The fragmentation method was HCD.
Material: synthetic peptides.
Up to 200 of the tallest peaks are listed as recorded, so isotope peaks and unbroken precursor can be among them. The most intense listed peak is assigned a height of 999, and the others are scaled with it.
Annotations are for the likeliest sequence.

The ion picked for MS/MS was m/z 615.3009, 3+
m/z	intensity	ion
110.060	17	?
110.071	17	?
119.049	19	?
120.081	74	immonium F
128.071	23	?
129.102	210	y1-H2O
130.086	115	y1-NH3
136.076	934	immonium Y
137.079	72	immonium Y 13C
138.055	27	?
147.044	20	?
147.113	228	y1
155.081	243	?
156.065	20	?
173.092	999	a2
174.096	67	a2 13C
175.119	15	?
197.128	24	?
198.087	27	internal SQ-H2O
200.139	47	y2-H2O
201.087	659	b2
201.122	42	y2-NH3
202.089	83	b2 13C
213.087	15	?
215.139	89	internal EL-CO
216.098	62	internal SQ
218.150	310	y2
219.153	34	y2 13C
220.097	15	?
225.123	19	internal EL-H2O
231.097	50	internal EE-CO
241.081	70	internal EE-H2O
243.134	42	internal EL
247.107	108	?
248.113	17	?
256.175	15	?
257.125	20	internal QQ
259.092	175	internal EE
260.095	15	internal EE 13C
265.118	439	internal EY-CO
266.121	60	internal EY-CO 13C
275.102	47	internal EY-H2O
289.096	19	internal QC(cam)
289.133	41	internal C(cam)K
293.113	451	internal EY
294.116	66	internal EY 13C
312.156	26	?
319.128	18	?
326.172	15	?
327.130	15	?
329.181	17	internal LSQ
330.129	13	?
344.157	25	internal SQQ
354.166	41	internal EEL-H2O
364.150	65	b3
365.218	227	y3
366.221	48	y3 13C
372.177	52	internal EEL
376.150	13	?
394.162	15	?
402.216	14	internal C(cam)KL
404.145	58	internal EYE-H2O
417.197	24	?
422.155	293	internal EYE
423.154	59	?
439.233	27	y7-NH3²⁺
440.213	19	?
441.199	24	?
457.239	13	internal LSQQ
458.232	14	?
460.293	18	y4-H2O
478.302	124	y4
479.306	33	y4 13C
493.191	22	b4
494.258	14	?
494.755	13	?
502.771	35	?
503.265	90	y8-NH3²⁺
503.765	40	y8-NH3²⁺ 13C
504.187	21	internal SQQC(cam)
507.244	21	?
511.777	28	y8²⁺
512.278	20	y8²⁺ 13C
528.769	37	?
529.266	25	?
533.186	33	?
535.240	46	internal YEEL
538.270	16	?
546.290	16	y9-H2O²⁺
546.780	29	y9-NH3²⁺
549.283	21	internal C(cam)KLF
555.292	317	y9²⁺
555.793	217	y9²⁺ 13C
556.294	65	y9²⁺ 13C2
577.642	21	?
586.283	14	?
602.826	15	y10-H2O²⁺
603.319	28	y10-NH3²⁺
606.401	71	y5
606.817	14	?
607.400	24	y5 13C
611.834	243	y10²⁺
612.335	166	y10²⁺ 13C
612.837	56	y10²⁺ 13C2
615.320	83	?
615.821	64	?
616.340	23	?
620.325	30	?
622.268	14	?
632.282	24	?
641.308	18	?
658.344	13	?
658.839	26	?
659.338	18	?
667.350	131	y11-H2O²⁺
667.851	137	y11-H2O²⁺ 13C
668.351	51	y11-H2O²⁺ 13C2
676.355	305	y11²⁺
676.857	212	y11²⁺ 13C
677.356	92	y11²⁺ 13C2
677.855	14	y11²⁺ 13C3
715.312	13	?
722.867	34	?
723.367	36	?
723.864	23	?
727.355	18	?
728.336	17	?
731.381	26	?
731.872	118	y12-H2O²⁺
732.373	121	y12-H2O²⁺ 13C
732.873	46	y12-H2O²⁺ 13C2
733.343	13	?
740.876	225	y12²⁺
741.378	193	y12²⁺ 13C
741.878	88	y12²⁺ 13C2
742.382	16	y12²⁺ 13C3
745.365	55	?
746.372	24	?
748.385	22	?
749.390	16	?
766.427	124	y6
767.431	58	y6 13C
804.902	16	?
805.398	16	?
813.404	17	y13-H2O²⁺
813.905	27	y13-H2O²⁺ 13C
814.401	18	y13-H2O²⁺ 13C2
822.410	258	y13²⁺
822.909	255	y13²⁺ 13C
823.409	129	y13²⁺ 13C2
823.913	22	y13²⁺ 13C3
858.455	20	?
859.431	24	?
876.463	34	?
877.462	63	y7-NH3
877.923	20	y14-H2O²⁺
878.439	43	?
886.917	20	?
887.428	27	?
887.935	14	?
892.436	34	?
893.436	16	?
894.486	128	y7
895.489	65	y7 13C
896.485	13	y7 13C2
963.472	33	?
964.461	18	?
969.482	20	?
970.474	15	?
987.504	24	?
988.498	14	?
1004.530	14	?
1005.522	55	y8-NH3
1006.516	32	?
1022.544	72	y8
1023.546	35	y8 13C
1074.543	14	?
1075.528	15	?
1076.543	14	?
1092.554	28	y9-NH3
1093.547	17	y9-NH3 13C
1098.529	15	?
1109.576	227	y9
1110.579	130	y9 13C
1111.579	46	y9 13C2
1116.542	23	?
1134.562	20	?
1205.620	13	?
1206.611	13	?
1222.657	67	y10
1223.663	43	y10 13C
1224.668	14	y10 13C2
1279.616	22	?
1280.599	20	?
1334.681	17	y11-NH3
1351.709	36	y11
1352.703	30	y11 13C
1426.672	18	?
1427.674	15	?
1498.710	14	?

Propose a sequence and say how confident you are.
AEYEELSQQC(cam)KLFAK (secure)

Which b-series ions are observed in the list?
b2, b3 and b4.

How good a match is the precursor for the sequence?
Compared with the calculated m/z (615.3013), the error amounts to -0.7 ppm.